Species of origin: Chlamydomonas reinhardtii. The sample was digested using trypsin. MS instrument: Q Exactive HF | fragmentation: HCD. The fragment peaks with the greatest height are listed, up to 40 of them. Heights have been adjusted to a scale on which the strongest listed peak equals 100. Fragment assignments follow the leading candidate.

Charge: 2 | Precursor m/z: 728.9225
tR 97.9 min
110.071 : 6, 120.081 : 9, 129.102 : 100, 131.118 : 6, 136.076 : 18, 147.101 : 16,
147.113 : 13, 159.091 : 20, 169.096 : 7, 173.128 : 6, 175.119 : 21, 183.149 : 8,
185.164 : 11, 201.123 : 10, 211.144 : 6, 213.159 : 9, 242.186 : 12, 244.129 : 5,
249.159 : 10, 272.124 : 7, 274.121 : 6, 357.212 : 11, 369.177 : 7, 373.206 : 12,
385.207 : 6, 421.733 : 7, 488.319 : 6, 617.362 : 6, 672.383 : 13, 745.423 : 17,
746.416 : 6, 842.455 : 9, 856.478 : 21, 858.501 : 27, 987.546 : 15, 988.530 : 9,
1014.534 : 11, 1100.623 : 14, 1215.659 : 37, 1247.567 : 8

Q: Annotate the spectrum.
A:
y1: 175.12
b2: 242.19
b3: 357.21
y4: 488.32
y5: 617.36
y11++: 672.38
y6: 745.42
y7: 858.50
y8: 987.55
y9: 1100.62
y10: 1215.66

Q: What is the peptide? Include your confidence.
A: LKDLELQESLIR
Conf.: 99%

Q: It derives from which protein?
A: Cilia- and flagella-associated protein 73 (FAP73, M1V4Y8), residues 66 to 77.

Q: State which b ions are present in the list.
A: b2 and b3.

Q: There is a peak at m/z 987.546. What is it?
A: m/z 987.546 represents y8, namely the last 8 residues (ELQESLIR), charge 1+.